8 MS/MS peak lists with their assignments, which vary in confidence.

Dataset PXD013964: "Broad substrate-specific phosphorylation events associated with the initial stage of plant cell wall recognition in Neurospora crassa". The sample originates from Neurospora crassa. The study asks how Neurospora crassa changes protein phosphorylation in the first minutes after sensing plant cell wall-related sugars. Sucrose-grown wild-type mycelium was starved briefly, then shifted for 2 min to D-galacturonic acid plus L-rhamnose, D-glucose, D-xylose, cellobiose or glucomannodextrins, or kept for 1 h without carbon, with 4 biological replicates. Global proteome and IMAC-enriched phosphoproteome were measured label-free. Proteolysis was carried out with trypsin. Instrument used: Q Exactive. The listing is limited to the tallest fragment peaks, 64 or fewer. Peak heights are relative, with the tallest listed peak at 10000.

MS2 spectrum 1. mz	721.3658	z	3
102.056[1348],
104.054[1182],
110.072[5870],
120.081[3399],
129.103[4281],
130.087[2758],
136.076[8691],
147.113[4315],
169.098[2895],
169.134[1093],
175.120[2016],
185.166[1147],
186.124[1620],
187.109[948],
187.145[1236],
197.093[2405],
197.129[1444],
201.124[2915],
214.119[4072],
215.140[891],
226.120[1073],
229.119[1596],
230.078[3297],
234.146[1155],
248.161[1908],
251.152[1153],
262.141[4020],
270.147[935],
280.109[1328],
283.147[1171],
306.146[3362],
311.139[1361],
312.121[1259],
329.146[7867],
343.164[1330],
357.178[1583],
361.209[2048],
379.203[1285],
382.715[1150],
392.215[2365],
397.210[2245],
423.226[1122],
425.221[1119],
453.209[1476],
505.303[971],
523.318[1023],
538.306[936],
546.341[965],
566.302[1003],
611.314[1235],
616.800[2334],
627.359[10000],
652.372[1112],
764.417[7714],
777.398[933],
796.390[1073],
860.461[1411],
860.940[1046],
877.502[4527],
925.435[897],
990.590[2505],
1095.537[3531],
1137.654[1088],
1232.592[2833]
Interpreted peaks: 136.076 -> imm Y; 329.146 -> b3; 110.072 -> imm H; 147.113 -> y1; 129.103 -> y1-H2O; 214.119 -> b2; 262.141 -> y2; 1095.537 -> y10; 1232.592 -> y11; 130.087 -> y1-NH3; 197.093 -> b2-NH3; 616.800 -> y11²⁺; 361.209 -> y3; 186.124 -> a2; 357.178 -> internal-LEN; 311.139 -> b3-H2O; 102.056 -> imm E; 343.164 -> internal-NDI; 312.121 -> b3-NH3; 796.390 -> y7; 925.435 -> y8
Possible identities:
1) VNDITSVSIHGLENASYVDK selected as M+1: 99%
Modified residues: none
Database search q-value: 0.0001
Order not shown by the fragments: V1-N2, I4-I9, G11-L12, N14-Y17

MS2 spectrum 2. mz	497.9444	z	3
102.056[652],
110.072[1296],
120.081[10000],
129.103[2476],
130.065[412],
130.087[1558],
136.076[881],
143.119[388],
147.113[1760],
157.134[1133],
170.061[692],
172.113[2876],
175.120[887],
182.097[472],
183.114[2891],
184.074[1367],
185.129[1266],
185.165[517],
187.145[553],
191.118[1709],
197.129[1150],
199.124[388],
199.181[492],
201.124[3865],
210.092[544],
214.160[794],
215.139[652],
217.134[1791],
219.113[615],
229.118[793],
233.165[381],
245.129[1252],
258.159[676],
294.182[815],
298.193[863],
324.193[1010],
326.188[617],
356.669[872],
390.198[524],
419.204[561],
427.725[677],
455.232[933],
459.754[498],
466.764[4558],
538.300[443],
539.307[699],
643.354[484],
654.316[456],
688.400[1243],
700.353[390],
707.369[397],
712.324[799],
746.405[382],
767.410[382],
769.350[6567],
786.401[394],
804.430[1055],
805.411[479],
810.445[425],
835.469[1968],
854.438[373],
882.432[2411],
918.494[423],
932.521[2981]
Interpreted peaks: 120.081 -> imm F; 466.764 -> y7²⁺; 201.124 -> a2; 932.521 -> y7; 129.103 -> y1-H2O; 835.469 -> y6; 147.113 -> y1; 130.087 -> y1-NH3; 688.400 -> y5; 804.430 -> b7; 324.193 -> b3-H2O; 229.118 -> b2; 102.056 -> a1; 643.354 -> internal-PFLRE
Possible identities:
1) EVLAFPFLREE(+14.02)K: 15%
2) EVLAFPFLRE(+14.02)EK: 15%
3) EVLAFPFLR(+14.02)EEK: 10%

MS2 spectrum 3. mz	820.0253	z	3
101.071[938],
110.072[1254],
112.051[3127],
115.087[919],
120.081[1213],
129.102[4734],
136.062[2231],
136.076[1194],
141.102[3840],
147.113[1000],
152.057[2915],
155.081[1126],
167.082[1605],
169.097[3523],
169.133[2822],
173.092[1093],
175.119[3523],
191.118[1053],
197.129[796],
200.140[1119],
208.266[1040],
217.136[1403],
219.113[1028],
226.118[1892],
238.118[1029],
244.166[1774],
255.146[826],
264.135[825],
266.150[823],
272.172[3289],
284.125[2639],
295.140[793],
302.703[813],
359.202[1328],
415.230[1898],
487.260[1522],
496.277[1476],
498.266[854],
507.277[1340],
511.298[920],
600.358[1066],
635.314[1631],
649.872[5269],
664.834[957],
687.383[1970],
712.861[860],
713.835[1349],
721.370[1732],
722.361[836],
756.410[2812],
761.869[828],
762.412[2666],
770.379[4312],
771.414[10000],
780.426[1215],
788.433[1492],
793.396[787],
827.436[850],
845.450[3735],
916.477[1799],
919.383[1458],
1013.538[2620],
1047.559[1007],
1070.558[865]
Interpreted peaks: 771.414 -> y7-NH3; 845.450 -> y8; 175.119 -> y1; 272.172 -> y2; 284.125 -> internal-PAD; 1013.538 -> y10; 687.383 -> y6; 226.118 -> internal-GPA; 916.477 -> y9; 487.260 -> y4; 788.433 -> y7; 919.383 -> b8-H3PO4; 507.277 -> y10²⁺; 359.202 -> y3; 600.358 -> y5; 101.071 -> imm Q; 1070.558 -> y11; 498.266 -> y10-H2O²⁺; 827.436 -> y8-H2O; 255.146 -> y2-NH3
Possible identities:
1) KS(+79.97)PSQES(+79.97)LPADSGPAGTSLQSPR selected as M+1: 45%
2) KSPS(+79.97)QES(+79.97)LPADSGPAGTSLQSPR selected as M+1: 30%
3) KS(+79.97)PS(+79.97)QESLPADSGPAGTSLQSPR selected as M+1: 10%
4) KSPSQES(+79.97)LPADS(+79.97)GPAGTSLQSPR selected as M+1: 5%

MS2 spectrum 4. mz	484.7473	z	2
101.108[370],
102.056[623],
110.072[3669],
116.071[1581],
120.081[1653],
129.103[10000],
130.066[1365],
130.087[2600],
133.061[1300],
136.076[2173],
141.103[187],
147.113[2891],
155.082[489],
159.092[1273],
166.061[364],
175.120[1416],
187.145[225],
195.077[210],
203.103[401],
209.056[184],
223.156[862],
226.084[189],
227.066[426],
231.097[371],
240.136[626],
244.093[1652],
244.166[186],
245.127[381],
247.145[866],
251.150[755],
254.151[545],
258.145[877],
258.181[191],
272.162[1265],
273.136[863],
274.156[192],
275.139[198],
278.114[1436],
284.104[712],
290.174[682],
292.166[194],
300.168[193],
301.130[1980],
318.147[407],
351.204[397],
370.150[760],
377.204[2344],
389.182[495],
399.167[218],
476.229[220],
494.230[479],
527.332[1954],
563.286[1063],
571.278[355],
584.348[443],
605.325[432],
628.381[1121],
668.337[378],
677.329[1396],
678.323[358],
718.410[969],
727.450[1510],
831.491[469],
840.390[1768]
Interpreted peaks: 129.103 -> y1-H2O; 147.113 -> y1; 130.087 -> y1-NH3; 377.204 -> y3; 136.076 -> imm Y; 840.390 -> y6; 677.329 -> y5; 159.092 -> imm W; 272.162 -> y2-H2O; 563.286 -> y4; 290.174 -> y2; 389.182 -> b3-NH3; 101.108 -> a1; 476.229 -> precursor-NH3²⁺; 275.139 -> b2-NH3; 292.166 -> b2; 274.156 -> b2-H2O
Possible identities:
1) KYNWSE(+14.02)K: 90%
Modified residues: methylation on E6
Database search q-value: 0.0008
Order not shown by the fragments: none

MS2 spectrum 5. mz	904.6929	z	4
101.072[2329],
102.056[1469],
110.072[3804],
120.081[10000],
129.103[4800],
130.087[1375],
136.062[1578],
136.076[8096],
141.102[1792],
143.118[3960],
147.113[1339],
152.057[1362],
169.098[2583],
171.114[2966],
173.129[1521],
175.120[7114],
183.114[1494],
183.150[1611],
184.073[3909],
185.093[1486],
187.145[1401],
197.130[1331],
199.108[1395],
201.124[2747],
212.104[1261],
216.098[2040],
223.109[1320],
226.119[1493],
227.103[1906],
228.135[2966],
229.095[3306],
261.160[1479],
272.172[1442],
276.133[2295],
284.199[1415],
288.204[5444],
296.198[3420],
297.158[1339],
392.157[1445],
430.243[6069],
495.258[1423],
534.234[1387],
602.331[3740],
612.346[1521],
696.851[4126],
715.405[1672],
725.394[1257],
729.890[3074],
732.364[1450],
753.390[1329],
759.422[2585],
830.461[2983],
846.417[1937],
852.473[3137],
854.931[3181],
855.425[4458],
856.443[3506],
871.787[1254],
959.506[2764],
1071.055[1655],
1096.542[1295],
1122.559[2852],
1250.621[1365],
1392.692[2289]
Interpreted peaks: 136.076 -> imm Y; 175.120 -> y1; 288.204 -> y2; 696.851 -> y12²⁺; 143.118 -> a2; 110.072 -> imm H; 602.331 -> y5; 852.473 -> y7; 171.114 -> b2; 101.072 -> imm Q; 1392.692 -> y12; 846.417 -> y15²⁺; 715.405 -> y6; 1071.055 -> y19-H3PO4²⁺; 102.056 -> imm E; 732.364 -> y13²⁺; 392.157 -> internal-NNY; 495.258 -> b5-NH3; 284.199 -> b3; 297.158 -> internal-PAQ; 1096.542 -> y9
Possible identities:
1) GLINNYSTLNTNAPIRT(+79.97)PMAPAQEDHIANEIR selected as M+1: 65%
2) GLINNYS(+79.97)TLNTNAPIRTPMAPAQEDHIANEIR selected as M+1: 10%
3) GLINNYST(+79.97)LNTNAPIRTPMAPAQEDHIANEIR selected as M+1: 5%

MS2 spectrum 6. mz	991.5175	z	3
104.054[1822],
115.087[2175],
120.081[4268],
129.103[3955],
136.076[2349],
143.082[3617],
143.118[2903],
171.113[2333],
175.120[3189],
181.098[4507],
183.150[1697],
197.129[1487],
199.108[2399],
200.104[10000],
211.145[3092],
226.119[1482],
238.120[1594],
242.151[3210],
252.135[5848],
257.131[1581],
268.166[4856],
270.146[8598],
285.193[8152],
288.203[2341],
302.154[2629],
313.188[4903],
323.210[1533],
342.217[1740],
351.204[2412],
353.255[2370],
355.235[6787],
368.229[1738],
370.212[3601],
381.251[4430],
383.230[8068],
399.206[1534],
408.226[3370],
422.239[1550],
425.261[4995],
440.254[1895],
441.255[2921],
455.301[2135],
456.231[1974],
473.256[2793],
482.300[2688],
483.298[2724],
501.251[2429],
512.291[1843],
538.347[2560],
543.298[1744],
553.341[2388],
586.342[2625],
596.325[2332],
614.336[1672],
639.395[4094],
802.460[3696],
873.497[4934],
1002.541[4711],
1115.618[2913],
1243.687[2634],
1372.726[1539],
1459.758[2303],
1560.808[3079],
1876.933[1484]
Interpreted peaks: 200.104 -> b3; 270.146 -> internal-PTA; 285.193 -> a4; 383.230 -> internal-LPTA; 355.235 -> internal-AIVA; 252.135 -> internal-PTA-H2O; 425.261 -> y3; 873.497 -> y7; 313.188 -> b4; 268.166 -> internal-GLP; 1002.541 -> y8; 639.395 -> y5; 802.460 -> y6; 143.082 -> b2; 242.151 -> internal-AGL; 175.120 -> y1; 1560.808 -> y13; 1115.618 -> y9; 473.256 -> a6; 482.300 -> internal-PTAIV; 1243.687 -> y10; 302.154 -> internal-GLM; 586.342 -> a7; 538.347 -> y4; 501.251 -> b6; 136.076 -> imm Y; 288.203 -> y2; 596.325 -> b7-H2O; 1459.758 -> y12; 115.087 -> a2; 104.054 -> imm M; 614.336 -> b7; 1372.726 -> y11; 399.206 -> internal-MGLP; 1876.933 -> y16
Possible identities:
1) AAGLMGLPTAIVANMTSEQLEAYTLHLR selected as M+1: 98%
Modified residues: none
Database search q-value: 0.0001
Order not shown by the fragments: M5-G6, P8-V12, A13-M15

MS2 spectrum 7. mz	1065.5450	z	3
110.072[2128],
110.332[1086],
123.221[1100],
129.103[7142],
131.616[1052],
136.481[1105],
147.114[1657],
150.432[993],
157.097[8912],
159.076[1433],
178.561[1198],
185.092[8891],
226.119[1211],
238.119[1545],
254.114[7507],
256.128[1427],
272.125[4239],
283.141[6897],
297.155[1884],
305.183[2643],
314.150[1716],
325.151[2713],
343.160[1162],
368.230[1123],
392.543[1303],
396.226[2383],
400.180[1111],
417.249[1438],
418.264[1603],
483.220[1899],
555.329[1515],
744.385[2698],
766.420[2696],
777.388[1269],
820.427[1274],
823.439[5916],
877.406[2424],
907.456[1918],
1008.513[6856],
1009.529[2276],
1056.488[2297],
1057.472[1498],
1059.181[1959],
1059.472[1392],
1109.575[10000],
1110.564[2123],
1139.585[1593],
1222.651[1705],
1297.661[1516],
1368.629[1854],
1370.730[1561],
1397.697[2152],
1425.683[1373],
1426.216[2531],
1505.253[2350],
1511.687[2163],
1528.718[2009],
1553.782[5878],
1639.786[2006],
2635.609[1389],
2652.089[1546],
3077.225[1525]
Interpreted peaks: 1109.575 -> y13; 157.097 -> a2; 185.092 -> b2; 254.114 -> b3-H2O; 129.103 -> y1-H2O; 283.141 -> internal-GAGP; 1008.513 -> y12; 823.439 -> y9; 1553.782 -> y17; 272.125 -> b3; 325.151 -> b4-H2O; 766.420 -> y8; 305.183 -> y3; 1426.216 -> y32²⁺; 1505.253 -> y34²⁺; 1397.697 -> b17; 110.072 -> imm H; 1059.181 -> precursor-H2O³⁺; 483.220 -> b6-H2O; 1222.651 -> y14; 147.114 -> y1; 418.264 -> y4; 238.119 -> internal-PSA-H2O; 555.329 -> y5; 159.076 -> internal-SA; 256.128 -> internal-PSA; 1059.472 -> b13; 226.119 -> internal-AGP; 343.160 -> b4; 400.180 -> b5
Possible identities:
1) SPSAGTGGSGSGRPAVAN(+0.98)KPSFLTGGAGPGGHLSAK selected as M+1: 55%
2) SPSAGTGGSGSGRPAVANKPSFLTGGAGPGGHLSAK selected as M+2: 35%

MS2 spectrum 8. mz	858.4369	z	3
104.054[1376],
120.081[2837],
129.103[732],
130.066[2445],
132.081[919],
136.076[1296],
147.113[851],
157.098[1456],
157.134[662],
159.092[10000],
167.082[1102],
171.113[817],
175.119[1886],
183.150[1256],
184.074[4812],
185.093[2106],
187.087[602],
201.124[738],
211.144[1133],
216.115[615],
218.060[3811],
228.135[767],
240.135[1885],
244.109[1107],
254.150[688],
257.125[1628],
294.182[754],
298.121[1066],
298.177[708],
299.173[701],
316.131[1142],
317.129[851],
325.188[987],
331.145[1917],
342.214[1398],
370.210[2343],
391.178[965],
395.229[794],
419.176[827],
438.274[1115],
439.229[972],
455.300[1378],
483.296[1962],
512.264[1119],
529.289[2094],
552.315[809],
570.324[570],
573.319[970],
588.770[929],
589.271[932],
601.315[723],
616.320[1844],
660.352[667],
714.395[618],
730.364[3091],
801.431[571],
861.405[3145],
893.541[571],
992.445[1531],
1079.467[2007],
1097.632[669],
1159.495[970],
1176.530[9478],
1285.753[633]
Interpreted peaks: 159.092 -> imm W; 1176.530 -> y10; 861.405 -> y7; 730.364 -> y6; 120.081 -> imm F; 370.210 -> b5; 185.093 -> internal-SP; 529.289 -> y4; 1079.467 -> y9; 483.296 -> b6; 175.119 -> y1; 616.320 -> y5; 257.125 -> internal-GGAA; 992.445 -> y8; 157.098 -> internal-SP-CO; 342.214 -> a5; 455.300 -> a6; 104.054 -> imm M; 183.150 -> internal-PI-CO; 316.131 -> internal-PSM; 211.144 -> internal-PI; 512.264 -> y4-NH3; 244.109 -> internal-GW; 167.082 -> internal-SP-H2O; 298.121 -> internal-PSM-H2O; 1159.495 -> y10-NH3; 391.178 -> internal-FGW; 589.271 -> y10²⁺ 13C; 588.770 -> y10²⁺; 171.113 -> b2; 228.135 -> b3; 201.124 -> internal-LS; 601.315 -> internal-PIFGW; 298.177 -> internal-LSP; 299.173 -> b4; 1097.632 -> b12; 714.395 -> internal-PIFGWL; 216.115 -> internal-GW-CO; 893.541 -> b10
Possible identities:
1) LGGAAILSPIFGWLPSMMNSPAWR selected as M+1: 90%
Modified residues: none
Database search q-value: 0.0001
Order not shown by the fragments: L1-G2, L7-I10, F11-G12, W13-L14, P21-W23